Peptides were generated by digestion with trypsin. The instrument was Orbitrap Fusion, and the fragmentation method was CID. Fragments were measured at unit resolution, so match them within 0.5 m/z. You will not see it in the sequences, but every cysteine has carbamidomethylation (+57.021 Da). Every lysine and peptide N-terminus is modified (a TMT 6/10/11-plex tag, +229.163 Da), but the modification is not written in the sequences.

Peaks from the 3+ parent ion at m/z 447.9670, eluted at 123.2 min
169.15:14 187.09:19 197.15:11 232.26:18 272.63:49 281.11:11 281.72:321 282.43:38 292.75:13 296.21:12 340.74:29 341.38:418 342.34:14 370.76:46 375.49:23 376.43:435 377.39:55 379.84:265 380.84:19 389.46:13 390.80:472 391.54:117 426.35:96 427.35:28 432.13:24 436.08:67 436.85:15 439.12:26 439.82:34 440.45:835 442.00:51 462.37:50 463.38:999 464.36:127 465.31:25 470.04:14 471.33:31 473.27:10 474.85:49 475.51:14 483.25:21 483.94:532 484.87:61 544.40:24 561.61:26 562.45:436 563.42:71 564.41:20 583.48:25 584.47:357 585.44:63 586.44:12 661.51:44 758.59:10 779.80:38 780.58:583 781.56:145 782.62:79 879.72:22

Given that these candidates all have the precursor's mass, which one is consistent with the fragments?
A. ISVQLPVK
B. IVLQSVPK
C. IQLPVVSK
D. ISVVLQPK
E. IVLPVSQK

Option C.

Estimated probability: 99%
Ion assignments: 376.43 y1, 463.38 y2, 562.45 y3, 281.72 y3²⁺, 661.51 y4, 758.59 y5, 379.84 y5²⁺, 471.33 b2, 584.47 b3, 341.38 b4²⁺, 780.58 b5, 390.80 b5²⁺, 879.72 b6, 440.45 b6²⁺, 483.94 b7²⁺, 544.40 y3-H2O, 474.85 b7-H2O²⁺, 377.39 y1 iso1, 464.36 y2 iso1, 563.42 y3 iso1, 585.44 b3 iso1, 781.56 b5 iso1